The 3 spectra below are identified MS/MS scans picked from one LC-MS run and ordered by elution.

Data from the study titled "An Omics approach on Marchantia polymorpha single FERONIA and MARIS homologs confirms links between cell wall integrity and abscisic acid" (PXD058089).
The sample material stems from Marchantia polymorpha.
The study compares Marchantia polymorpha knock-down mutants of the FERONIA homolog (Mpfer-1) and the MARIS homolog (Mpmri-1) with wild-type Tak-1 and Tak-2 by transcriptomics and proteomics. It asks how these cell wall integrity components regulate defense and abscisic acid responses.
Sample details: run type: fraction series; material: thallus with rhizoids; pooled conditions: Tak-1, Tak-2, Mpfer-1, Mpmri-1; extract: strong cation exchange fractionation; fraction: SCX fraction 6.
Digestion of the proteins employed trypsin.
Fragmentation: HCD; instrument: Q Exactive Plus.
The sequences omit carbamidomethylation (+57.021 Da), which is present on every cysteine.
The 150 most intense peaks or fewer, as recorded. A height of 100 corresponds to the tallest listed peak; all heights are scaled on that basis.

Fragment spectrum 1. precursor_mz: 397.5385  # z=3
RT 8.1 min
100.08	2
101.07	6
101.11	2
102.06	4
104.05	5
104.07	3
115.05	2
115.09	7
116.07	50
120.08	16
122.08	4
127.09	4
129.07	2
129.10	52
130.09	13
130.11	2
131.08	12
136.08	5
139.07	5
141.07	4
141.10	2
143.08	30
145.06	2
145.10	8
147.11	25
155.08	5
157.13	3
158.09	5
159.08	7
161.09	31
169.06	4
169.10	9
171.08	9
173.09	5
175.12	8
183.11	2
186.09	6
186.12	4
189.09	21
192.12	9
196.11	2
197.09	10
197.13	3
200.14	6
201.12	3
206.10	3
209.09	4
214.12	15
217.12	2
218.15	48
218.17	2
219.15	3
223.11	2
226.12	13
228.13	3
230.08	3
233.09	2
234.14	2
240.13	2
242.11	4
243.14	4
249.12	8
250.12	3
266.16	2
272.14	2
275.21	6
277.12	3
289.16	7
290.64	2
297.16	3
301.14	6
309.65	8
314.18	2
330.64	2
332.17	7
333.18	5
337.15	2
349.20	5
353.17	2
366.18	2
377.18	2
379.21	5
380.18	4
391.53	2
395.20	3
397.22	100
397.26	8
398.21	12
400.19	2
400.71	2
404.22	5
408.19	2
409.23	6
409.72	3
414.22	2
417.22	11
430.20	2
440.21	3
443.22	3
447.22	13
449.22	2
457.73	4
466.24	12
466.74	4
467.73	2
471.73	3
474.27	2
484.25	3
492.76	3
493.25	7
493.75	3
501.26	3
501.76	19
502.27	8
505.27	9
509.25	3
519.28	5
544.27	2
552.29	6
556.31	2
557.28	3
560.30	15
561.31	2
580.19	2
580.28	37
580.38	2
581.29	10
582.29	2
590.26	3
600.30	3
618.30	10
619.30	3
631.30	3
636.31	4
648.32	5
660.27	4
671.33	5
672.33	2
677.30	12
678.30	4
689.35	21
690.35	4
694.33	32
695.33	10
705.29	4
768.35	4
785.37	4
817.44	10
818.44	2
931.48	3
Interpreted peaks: 129.10 = y1-H2O, 218.15 = y2, 161.09 = a2, 147.11 = y1, 189.09 = b2, 689.35 = y6, 501.76 = y9++, 560.30 = y5, 447.22 = y4, 130.09 = y1-NH3, 466.24 = y8++, 817.44 = y7, 171.08 = b2-H2O, 502.27 = y9++ 13C, 493.25 = y9-NH3++, 552.29 = y10++, 200.14 = y2-H2O, 409.23 = y7++, 333.18 = y3, 671.33 = y6-H2O, 102.06 = imm(E), 690.35 = y6 13C, 242.11 = b3-H2O, 466.74 = y8++ 13C, 457.73 = y8-NH3++, 443.22 = internal ANKE, 409.72 = y7++ 13C, 492.76 = y9-H2O++, 219.15 = y2 13C, 201.12 = y2-NH3, 484.25 = b5-H2O, 631.30 = b6, 931.48 = y8, 493.75 = y9-NH3++ 13C, 818.44 = y7 13C, 561.31 = y5 13C, 430.20 = y4-NH3, 101.11 = imm(K), 672.33 = y6-H2O 13C, 130.11 = y1-H2O 13C, 400.71 = y7-NH3++, 391.53 = precursor-H2O+++, 314.18 = internal ANK
First choice: STANKELNDAK 0.99
Modifications: none
Theoretical neutral mass: 1189.5939 Da
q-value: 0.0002

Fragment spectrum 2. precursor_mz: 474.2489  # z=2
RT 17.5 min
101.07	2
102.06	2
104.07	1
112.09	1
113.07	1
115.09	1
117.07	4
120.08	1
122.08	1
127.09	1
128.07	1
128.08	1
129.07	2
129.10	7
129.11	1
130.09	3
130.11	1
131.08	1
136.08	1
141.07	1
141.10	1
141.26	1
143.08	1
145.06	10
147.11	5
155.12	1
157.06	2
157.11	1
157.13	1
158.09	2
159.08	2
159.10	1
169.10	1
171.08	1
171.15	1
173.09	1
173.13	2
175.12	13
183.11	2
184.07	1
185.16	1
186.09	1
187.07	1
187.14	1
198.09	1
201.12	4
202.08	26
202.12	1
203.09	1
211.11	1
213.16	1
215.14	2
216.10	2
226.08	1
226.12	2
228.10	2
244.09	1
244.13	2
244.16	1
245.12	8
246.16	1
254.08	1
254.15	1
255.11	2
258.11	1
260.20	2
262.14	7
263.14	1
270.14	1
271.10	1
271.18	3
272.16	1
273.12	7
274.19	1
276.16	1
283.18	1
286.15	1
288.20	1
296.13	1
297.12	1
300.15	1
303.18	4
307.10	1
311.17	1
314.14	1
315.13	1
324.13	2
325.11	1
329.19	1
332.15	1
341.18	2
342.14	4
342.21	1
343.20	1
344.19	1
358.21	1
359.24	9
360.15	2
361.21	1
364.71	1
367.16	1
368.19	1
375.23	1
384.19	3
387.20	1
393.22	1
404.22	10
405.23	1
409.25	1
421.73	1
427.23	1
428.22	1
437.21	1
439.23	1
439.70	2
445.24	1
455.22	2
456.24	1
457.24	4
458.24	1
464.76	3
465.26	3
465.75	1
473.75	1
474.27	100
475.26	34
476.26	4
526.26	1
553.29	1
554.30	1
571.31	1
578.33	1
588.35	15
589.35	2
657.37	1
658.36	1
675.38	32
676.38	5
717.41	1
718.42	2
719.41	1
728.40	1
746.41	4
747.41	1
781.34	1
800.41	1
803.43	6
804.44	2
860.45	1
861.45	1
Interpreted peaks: 675.38 = y7, 202.08 = b3, 588.35 = y6, 175.12 = y1, 145.06 = b2, 404.22 = y4, 245.12 = a4, 273.12 = b4, 803.43 = y9, 676.38 = y7 13C, 746.41 = y8, 201.12 = internal SI, 117.07 = a2, 303.18 = y3, 342.14 = b5-H2O, 360.15 = b5, 183.11 = internal SI-H2O, 455.22 = b6-H2O, 255.11 = b4-H2O, 159.08 = internal AS, 173.13 = internal SI-CO, 129.07 = internal GA, 158.09 = y1-NH3, 589.35 = y6 13C, 101.07 = internal GA-CO, 216.10 = internal GAS, 804.44 = y9 13C, 657.37 = y7-H2O, 860.45 = y10, 421.73 = y10-H2O++, 186.09 = internal GGA, 405.23 = y4 13C, 458.24 = y5-NH3, 393.22 = y9-H2O++, 387.20 = y4-NH3, 141.07 = internal AS-H2O, 272.16 = internal ASI, 184.07 = b3-H2O, 329.19 = y7-H2O++, 203.09 = b3 13C, 254.15 = internal ASI-H2O, 286.15 = y3-NH3, 112.09 = imm(R-NH3), 364.71 = y8-H2O++, 728.40 = y8-H2O, 129.11 = imm(R), 198.09 = internal GAS-H2O, 157.11 = y1-H2O, 246.16 = y2, 202.12 = internal SI 13C, 173.09 = internal AT, 526.26 = b7-H2O, 861.45 = y10 13C, 332.15 = a5, 131.08 = internal AS-CO, 343.20 = internal ASIA
First choice: SGGASIATGAR 0.99
Modifications: none
Theoretical neutral mass: 946.4832 Da
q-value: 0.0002

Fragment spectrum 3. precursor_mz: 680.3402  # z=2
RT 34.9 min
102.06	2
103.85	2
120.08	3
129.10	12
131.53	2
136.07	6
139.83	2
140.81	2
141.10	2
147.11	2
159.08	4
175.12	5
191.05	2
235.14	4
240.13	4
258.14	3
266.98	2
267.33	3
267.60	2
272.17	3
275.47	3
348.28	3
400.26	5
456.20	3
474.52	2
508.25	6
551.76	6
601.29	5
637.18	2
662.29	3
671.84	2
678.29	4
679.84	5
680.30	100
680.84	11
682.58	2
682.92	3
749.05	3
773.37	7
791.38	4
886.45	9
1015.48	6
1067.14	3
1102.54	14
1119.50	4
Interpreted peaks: 1102.54 = y9, 886.45 = y7, 773.37 = y6, 508.25 = y8++, 551.76 = y9++, 1015.48 = y8, 175.12 = y1, 601.29 = y10++, 400.26 = y3, 240.13 = b3-H2O, 159.08 = b2, 258.14 = b3, 272.17 = y2, 456.20 = b5-H2O, 671.84 = precursor-NH3++, 102.06 = imm(E)
First choice: ASVSEIEEDKPR 0.99
Modifications: none
Theoretical neutral mass: 1358.6678 Da
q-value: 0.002